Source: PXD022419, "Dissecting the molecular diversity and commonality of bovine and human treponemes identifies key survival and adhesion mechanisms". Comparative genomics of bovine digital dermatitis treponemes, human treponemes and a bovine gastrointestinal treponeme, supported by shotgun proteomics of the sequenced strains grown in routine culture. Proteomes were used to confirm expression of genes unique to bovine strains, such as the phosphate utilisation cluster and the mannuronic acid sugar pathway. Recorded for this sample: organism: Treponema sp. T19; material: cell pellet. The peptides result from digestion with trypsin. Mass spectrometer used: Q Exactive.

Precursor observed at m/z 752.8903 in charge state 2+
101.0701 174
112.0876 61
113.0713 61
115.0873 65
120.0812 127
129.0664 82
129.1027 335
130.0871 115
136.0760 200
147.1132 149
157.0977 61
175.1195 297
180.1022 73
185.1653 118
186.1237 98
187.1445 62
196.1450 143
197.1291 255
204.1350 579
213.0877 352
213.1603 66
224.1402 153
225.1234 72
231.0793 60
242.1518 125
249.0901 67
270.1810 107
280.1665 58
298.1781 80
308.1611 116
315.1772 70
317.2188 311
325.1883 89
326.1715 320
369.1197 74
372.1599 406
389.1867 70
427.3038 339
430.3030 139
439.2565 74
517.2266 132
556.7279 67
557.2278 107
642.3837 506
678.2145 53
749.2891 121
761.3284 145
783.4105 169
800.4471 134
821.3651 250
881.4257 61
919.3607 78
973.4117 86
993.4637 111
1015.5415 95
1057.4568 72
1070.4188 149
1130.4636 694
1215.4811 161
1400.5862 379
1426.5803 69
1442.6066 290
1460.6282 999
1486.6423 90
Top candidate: QLM[Oxidation]TSQGTPDILGK
Est. probability: 99%
PTMs: oxidation on M3
Chemical formula: C63H109N17O23S
Precursor error: +3.8 ppm
Cleavages seen: 9 of 13
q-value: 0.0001
Protein: Periplasmic binding protein domain-containing protein (HMPREF9195_00529, A0AA87NTS4)
Peak identities: 204.1350 y2; 642.3837 y6; 372.1599 b3-NH3; 129.1027 y1-H2O; 326.1715 internal PDI; 317.2188 y3; 101.0701 a1; 224.1402 b2-H2O; 147.1132 y1; 430.3030 y4; 800.4471 y8; 242.1518 b2; 130.0871 y1-NH3; 186.1237 y2-H2O; 1015.5415 y10; 325.1883 b3-CH4SO; 439.2565 internal PDIL; 225.1234 b2-NH3; 1057.4568 b10-H2O; 389.1867 b3